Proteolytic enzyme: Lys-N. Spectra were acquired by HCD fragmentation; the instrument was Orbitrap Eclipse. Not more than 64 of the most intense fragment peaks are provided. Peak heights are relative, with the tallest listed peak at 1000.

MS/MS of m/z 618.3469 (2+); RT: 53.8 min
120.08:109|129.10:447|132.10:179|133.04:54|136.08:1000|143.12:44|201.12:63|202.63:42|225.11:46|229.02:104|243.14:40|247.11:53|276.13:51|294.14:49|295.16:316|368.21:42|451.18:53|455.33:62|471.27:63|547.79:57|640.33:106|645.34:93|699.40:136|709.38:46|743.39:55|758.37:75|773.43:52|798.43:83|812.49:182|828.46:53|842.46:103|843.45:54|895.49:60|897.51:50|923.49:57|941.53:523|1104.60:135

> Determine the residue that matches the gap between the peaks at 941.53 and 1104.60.
Subtraction gives 163.07, which matches the residue mass of tyrosine (Y) (163.06).

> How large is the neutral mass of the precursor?
From (m/z − 1.00728) × 2 we get 1234.679 Da.

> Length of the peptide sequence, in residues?
Peptide length = 10 residues.

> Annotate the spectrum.
y1 = 132.10, immonium Y = 136.08, y2 = 295.16, b4 = 455.33, b8²⁺ = 471.27, b6 = 699.40, b7 = 812.49, b8 = 941.53, b9 = 1104.60

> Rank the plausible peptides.
1) KKVVEDIEYL	99%

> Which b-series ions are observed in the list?
b4, b6, b7, b8 and b9.

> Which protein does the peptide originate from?
NADH dehydrogenase [ubiquinone] 1 alpha subcomplex subunit 10, mitochondrial (NDUFA10, O95299), residues 267 to 276.